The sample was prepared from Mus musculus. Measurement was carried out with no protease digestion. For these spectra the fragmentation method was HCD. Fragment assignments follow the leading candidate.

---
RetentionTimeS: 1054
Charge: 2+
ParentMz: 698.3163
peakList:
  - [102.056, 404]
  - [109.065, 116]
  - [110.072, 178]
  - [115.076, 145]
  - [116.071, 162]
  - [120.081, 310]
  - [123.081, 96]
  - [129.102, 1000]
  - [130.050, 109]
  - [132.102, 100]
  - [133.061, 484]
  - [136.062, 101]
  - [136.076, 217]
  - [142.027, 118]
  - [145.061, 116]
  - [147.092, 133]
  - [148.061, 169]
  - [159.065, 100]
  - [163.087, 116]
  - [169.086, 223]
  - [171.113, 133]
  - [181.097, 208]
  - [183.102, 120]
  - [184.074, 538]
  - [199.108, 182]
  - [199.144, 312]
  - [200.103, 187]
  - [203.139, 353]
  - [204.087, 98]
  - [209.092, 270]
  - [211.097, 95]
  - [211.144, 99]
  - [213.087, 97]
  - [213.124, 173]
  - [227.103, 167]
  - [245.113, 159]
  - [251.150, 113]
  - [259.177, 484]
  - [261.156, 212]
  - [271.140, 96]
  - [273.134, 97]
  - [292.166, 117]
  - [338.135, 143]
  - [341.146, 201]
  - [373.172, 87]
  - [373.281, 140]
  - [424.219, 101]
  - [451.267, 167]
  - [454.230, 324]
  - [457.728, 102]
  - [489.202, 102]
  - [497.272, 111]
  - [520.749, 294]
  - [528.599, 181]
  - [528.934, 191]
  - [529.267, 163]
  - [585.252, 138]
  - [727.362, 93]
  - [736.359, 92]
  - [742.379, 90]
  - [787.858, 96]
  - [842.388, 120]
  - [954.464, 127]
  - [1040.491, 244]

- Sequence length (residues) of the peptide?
  Length: 12 residues.

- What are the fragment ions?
  a1 102.056, y1 133.061, immonium Y 136.076, a2 199.108, b2-18 209.092, b2 227.103, y2 261.156, b3-18 338.135, y3 424.219, y9^2 520.749, y6 727.362, y7 842.388, y9 1040.491

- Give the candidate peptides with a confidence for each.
  EPEPTDTTTYKN (confidence 0.90)

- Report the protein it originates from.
  NADH dehydrogenase [ubiquinone] flavoprotein 3, mitochondrial (Ndufv3, Q8BK30), residues 58 to 69.

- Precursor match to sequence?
  A theoretical m/z of 698.3174 puts the error at -1.5 ppm.

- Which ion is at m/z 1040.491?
  The peak at m/z 1040.491 belongs to y9, i.e. the last 9 residues (PTDTTTYKN), charge 1+.

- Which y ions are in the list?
  y1, y2, y3, y6, y7 and y9.